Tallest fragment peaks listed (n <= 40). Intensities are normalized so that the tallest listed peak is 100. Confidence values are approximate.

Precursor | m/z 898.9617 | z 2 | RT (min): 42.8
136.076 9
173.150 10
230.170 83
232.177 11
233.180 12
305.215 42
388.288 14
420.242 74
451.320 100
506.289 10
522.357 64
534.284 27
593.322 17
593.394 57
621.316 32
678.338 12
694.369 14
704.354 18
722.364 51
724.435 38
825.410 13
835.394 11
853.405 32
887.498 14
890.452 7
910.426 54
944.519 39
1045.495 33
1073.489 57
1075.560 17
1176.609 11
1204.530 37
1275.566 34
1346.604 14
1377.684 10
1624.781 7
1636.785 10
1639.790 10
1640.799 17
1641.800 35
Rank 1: (+304.21)-DNSTMGYMAAK(+304.21)
P(correct): 0.99
PTMs: a TMTpro tag on the N-terminus and a TMTpro tag on K11 | Mass error: -0.3 ppm | Share of listed intensity explained: 81% | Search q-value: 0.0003
Ion assignments:
y1+	451.32
y2+	522.36
y3+	593.39
y4+	724.44
y5+	887.50
y6+	944.52
y7+	1075.56
y8+	1176.61
y10+	1377.68
b1+	420.24
b2+	534.28
b3+	621.32
b4+	722.36
b5+	853.41
b6+	910.43
b7+	1073.49
b8+	1204.53
b9+	1275.57
b10+	1346.60
b4-H2O+	704.35
b5-H2O+	835.39
a2+	506.29
a3+	593.32
a4+	694.37
a5+	825.41
a7+	1045.50
precursor-NH3++	890.45
Imm-Y	136.08
cleaved tag	305.22

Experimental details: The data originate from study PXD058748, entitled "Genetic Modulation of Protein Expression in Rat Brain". The sample originates from Rattus norvegicus. The sample: material: whole brain. Digestion: trypsin. The instrument was Orbitrap Fusion, and the fragmentation method was HCD.